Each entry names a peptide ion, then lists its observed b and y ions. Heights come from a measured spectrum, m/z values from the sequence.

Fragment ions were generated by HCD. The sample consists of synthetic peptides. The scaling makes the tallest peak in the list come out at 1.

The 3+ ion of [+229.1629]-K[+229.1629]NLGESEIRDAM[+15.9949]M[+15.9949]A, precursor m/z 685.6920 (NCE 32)
608.851,1.000 [b7++]
500.813,0.537 [b5++]
407.781,0.512 [b3++]
351.239,0.402 [b2++]
436.292,0.244 [b4++]
544.329,0.232 [b6++]
294.218,0.183 [b1++]
237.090,0.171 [y2]
909.993,0.085 [b12++]
800.957,0.073 [b10++]
839.375,0.073 [y7]
587.428,0.049 [b1]
836.475,0.049 [b11++]
384.126,0.024 [y3]
701.471,0.024 [b2]
743.443,0.024 [b9++]
1055.450,0.024 [y9]
1241.514,0.024 [y11]
455.163,0.012 [y4]
1216.694,0.012 [b7]

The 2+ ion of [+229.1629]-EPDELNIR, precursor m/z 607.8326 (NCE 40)
359.213,1.000 [b1]
175.119,0.830 [y1]
644.373,0.810 [y5]
571.292,0.670 [b3]
700.335,0.670 [b4]
856.452,0.640 [y7]
515.330,0.350 [y4]
927.462,0.250 [b6]
813.419,0.220 [b5]
288.203,0.150 [y2]
402.246,0.070 [y3]
759.400,0.070 [y6]
428.730,0.020 [y7++]

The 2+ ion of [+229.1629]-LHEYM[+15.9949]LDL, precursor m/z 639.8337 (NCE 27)
460.231,1.000 [b5++]
574.286,0.920 [b7++]
516.773,0.240 [b6++]
386.713,0.170 [b4++]
609.356,0.100 [b3]
772.419,0.070 [b4]
480.313,0.060 [b2]
247.129,0.050 [y2]
919.455,0.050 [b5]
360.213,0.030 [y3]
507.248,0.030 [y4]
343.254,0.020 [b1]
132.102,0.010 [y1]
1032.539,0.010 [b6]

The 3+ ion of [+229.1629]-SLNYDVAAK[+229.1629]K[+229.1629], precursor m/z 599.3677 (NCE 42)
822.419,1.000 [b5]
376.276,0.910 [y1]
317.202,0.890 [b1]
487.842,0.760 [y5++]
544.329,0.730 [b3]
430.286,0.450 [b2]
875.608,0.300 [y4]
438.308,0.250 [y4++]
921.488,0.250 [b6]
402.789,0.240 [y3++]
804.571,0.210 [y3]
992.525,0.210 [b7]
707.393,0.170 [b4]
733.534,0.160 [y2]
1089.703,0.110 [y6]
683.908,0.100 [y8++]
1063.562,0.100 [b8]
974.676,0.090 [y5]
710.914,0.080 [b9++]
740.450,0.080 [y9++]
626.887,0.070 [y7++]
367.270,0.060 [y2++]

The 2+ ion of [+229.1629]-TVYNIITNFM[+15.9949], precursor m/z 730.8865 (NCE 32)
820.477,1.000 [b5]
707.393,0.750 [b4]
933.561,0.530 [b6]
313.122,0.490 [y2]
166.053,0.310 [y1]
1034.608,0.210 [b7]
1148.651,0.150 [b8]
593.350,0.120 [b3]
430.286,0.110 [b2]
528.212,0.080 [y4]
427.165,0.070 [y3]
331.218,0.040 [b1]
1295.720,0.030 [b9]
641.296,0.020 [y5]

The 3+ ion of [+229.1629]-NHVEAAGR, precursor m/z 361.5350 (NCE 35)
481.272,1.000 [b2]
503.257,0.830 [y5]
374.215,0.530 [y4]
344.213,0.450 [b1]
241.140,0.360 [b2++]
175.119,0.160 [y1]
602.326,0.120 [y6]
303.178,0.110 [y3]
355.195,0.100 [b4++]
290.674,0.060 [b3++]
232.140,0.050 [y2]
390.714,0.030 [b5++]
580.340,0.020 [b3]